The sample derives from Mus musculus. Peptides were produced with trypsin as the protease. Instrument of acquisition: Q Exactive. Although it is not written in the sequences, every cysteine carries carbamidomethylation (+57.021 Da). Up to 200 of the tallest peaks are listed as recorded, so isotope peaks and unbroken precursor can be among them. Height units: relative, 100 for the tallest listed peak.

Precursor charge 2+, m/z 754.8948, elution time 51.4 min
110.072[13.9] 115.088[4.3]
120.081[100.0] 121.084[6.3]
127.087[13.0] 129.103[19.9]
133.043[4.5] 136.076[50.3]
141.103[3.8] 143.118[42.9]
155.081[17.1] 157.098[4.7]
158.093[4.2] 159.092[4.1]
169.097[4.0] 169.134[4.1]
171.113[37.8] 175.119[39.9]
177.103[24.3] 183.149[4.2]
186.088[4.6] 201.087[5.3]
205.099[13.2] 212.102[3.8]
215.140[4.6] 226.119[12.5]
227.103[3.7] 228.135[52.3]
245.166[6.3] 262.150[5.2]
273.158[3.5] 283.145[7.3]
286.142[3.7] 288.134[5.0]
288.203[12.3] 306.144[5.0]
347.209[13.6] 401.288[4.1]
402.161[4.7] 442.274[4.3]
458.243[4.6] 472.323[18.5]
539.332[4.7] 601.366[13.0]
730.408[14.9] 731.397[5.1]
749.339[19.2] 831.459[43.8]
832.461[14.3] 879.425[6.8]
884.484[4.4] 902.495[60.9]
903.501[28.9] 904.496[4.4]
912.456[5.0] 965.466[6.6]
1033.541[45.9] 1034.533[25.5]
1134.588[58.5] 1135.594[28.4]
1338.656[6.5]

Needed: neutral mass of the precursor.
1507.775 Da, found by subtracting 1.00728 from the m/z and multiplying the difference by 2.

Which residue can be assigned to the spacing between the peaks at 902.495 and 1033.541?
The spacing comes out at 131.046. That corresponds to methionine (M), residue mass 131.040.

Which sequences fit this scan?
#1 GLGFTMATEEAIIR, 99%

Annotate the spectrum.
| m/z | ion |
|---|---|
| 120.081 | imm. F |
| 121.084 | imm. F iso1 |
| 143.118 | a2 |
| 158.093 | y1-NH3 |
| 171.113 | b2 |
| 175.119 | y1 |
| 177.103 | internal-GF-CO |
| 201.087 | internal-EA |
| 205.099 | internal-GF |
| 228.135 | b3 |
| 288.134 | internal-GFT-H2O |
| 288.203 | y2 |
| 306.144 | internal-GFT |
| 401.288 | y3 |
| 458.243 | b5-H2O |
| 472.323 | y4 |
| 601.366 | y5 |
| 730.408 | y6 |
| 831.459 | y7 |
| 832.461 | y7 iso1 |
| 884.484 | y8-H2O |
| 902.495 | y8 |
| 903.501 | y8 iso1 |
| 1033.541 | y9 |
| 1134.588 | y10 |
| 1135.594 | y10 iso1 |
| 1338.656 | y12 |

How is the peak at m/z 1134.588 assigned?
Peak m/z 1134.588 -> y10: the last 10 residues (TMATEEAIIR), charge 1+.

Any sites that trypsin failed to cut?
Missed sites: 0.